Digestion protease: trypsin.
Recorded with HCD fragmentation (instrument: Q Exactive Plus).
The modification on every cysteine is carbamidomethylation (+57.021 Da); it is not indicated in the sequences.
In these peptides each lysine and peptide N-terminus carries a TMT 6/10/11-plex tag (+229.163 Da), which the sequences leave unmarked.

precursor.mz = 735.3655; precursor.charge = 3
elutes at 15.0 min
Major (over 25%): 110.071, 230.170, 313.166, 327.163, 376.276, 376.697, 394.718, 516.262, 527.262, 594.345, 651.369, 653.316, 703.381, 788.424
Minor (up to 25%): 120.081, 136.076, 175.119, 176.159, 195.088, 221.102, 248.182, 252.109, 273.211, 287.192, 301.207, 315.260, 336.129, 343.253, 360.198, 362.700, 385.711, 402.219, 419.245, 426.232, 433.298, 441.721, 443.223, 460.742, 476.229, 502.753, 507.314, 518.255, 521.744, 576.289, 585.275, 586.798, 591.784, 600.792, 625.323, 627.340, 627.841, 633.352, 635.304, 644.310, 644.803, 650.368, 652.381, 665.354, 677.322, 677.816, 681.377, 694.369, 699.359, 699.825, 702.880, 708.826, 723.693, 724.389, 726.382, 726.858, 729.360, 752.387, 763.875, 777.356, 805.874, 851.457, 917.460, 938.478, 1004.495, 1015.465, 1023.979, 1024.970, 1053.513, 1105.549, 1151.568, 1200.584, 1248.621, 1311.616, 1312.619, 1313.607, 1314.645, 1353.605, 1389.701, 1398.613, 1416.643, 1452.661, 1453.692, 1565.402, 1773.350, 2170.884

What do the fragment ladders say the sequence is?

The uncharged mass of the precursor at m/z 735.3655 (3+) is 2203.075 Da.

With water plus a proton (19.018) as the starting point, the y ladder from the C-terminus reads:
y1 376.276: +357.258 = K(+229.16)
y2 507.314: +131.038 = M
y3 594.345: +87.031 = S
y4 651.369: +57.024 = G
y5 788.424: +137.055 = H
y6 917.460: +129.036 = E
y7 1004.495: +87.035 = S
y8 1151.568: +147.073 = F
Delta (MH+ - last y): 1052.51 = residues left unassigned

Beginning at a proton (1.007), read the b ions from the N-terminus:
b1 287.192: +286.185 = G with the terminal +229.16
b2 402.219: +115.027 = D
b3 516.262: +114.043 = N
b4 653.316: +137.054 = H
b5 752.387: +99.071 = V
b6 851.457: +99.070 = V
b7 938.478: +87.021 = S
b8 1053.513: +115.035 = D
b9 1200.584: +147.071 = F
b11 1416.643: +216.059 = a gap that fits D + T, or E + S (order open)

Peptide: GDNHVVSDFSEHGSMK | calculated mass: 2203.073 Da.

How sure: 99%
Peaks accounted for: imm(H) (110.071); imm(F) (120.081); HG internal (195.088); intact tag (230.170); NH internal (252.109); b1 (287.192); b4++ (327.163); y1 (376.276); b5++ (376.697); y5-H2O++ (385.711); y5++ (394.718); b2 (402.219); b6++ (426.232); b7-H2O++ (460.742); y7++ (502.753); y2 (507.314); b3 (516.262); b8-H2O++ (518.255); b8++ (527.262); y8++ (576.289); b9-H2O++ (591.784); y3 (594.345); b9++ (600.792); a4 (625.323); y4-H2O (633.352); b4-H2O (635.304); b10++ (644.310); y4 (651.369); b4 (653.316); y10++ (677.322); b11-H2O++ (699.825); b11++ (708.826); a5 (724.389); y11++ (726.858); p-H2O+++ (729.360); b5 (752.387); b12++ (777.356); y5 (788.424); b13++ (805.874); b6 (851.457); y6 (917.460); b7 (938.478); y7 (1004.495); b8 (1053.513); y8 (1151.568); b9 (1200.584); y10 (1353.605); b11 (1416.643)